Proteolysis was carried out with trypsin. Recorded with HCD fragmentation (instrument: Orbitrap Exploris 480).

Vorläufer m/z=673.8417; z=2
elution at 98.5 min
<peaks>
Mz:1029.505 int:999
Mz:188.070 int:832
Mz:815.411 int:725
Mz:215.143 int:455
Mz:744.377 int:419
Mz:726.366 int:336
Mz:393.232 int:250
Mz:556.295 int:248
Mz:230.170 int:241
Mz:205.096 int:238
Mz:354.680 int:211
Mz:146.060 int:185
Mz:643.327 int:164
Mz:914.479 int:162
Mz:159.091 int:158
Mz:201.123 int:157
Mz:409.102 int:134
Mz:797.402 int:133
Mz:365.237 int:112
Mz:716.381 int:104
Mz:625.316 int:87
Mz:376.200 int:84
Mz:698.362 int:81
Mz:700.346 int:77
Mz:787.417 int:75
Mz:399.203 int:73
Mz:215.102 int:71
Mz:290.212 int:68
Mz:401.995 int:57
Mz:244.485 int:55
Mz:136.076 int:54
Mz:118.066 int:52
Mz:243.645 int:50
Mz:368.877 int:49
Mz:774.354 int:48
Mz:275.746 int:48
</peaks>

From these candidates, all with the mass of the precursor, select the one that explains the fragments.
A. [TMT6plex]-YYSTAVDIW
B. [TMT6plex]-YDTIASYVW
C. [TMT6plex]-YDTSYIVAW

Selected: A, [TMT6plex]-YYSTAVDIW.

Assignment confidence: 99%
What each peak is: 205.096 y_1, 393.232 b_1, 556.295 b_2, 643.327 b_3, 744.377 b_4, 815.411 b_5, 914.479 b_6, 1029.505 b_7, 625.316 b_3-H2O, 726.366 b_4-H2O, 797.402 b_5-H2O, 365.237 a_1, 716.381 a_4, 787.417 a_5, 215.102 int VD, 136.076 Y immonium, 159.091 W immonium, 230.170 tag ion